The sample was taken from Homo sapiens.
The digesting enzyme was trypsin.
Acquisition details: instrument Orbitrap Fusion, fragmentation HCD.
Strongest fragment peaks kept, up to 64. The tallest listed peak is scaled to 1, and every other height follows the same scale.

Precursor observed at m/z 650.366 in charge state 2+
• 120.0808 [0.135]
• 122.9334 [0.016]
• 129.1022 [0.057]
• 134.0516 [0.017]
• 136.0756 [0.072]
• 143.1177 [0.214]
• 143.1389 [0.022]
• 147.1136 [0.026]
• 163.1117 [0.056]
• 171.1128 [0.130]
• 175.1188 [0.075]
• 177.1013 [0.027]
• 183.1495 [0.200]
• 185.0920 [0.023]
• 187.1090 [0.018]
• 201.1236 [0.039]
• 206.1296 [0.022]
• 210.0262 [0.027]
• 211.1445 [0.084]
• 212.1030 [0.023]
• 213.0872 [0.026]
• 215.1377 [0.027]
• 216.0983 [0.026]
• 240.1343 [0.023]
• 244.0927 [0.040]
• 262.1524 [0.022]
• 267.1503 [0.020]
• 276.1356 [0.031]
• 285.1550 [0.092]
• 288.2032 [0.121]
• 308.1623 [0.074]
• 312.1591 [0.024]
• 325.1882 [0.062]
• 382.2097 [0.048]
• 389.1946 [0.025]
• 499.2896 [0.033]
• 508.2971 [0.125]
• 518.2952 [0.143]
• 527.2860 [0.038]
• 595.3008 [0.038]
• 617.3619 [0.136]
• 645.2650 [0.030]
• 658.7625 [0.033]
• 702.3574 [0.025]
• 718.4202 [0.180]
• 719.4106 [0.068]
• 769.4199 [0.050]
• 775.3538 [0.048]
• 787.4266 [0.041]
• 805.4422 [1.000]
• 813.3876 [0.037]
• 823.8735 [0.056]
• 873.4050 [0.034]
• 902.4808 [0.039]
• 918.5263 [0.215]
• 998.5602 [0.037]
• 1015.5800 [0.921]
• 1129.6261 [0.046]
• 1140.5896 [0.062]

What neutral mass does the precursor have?
The m/z less the proton mass (1.00728), all multiplied by 2, is 1298.717 Da.

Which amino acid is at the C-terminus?
That is arginine (R).

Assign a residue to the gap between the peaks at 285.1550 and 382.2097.
The difference is 97.0547, which corresponds to proline (P), residue mass 97.0528.

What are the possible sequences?
GLNPISTVTELR
How sure: confident
Other possibilities: none found

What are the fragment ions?
y(1)+ = 175.12, y(2)+ = 288.20, y(4)+ = 518.30, y(5)+ = 617.36, y(6)+ = 718.42, y(7)+ = 805.44, y(8)+ = 918.53, y(9)+ = 1015.58, y(9)++ = 508.30, y(10)+ = 1129.63, b(2)+ = 171.11, b(3)+ = 285.16, b(4)+ = 382.21, y(7)-H2O+ = 787.43, y(9)-NH3+ = 998.56, y(9)-H2O++ = 499.29, a(2)+ = 143.12, internal PI-CO = 183.15, internal IS = 201.12, internal PI = 211.14, internal NP = 212.10, internal LNP = 325.19

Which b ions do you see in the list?
b2, b3 and b4.

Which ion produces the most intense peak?
Ion y(7)+ is the peak at m/z 805.4422: the last 7 residues (STVTELR), charge 1+.

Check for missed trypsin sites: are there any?
Zero.